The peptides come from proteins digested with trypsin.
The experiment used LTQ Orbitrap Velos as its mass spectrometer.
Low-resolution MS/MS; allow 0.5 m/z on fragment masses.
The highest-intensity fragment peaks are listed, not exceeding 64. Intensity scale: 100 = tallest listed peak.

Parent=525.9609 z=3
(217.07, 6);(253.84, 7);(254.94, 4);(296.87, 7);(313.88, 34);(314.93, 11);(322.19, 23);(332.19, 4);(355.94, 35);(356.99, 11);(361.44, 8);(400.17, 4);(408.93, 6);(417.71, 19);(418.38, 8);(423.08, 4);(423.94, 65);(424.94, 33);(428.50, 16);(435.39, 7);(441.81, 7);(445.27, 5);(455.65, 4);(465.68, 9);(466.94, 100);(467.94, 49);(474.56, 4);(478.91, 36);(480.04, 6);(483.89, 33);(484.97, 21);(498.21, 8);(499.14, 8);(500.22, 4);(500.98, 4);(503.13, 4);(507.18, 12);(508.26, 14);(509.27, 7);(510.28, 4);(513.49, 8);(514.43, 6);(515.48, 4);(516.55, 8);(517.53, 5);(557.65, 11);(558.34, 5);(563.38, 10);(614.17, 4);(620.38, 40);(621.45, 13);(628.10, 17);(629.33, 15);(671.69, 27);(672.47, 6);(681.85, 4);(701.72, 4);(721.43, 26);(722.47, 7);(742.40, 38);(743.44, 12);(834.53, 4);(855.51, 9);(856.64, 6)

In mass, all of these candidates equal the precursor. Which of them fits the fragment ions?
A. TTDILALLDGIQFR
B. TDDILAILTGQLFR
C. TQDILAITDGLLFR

Select B (TDDILAILTGQLFR). Matches among the b and y ions: 5 for A, 17 for B and 5 for C.

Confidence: 99%
Explained peaks: 620.38 (y5), 742.40 (b7), 478.91 (b9(2+)), 721.43 (y6), 322.19 (y2), 417.71 (y7(2+)), 628.10 (b12(2+)), 428.50 (b8(2+)), 621.45 (y5 iso1), 743.44 (b7 iso1), 507.18 (b10(2+)), 563.38 (y4), 855.51 (b8), 722.47 (y6 iso1), 435.39 (y3), 217.07 (b2), 856.64 (b8 iso1), 445.27 (b4), 558.34 (b5), 332.19 (b3), 834.53 (y7)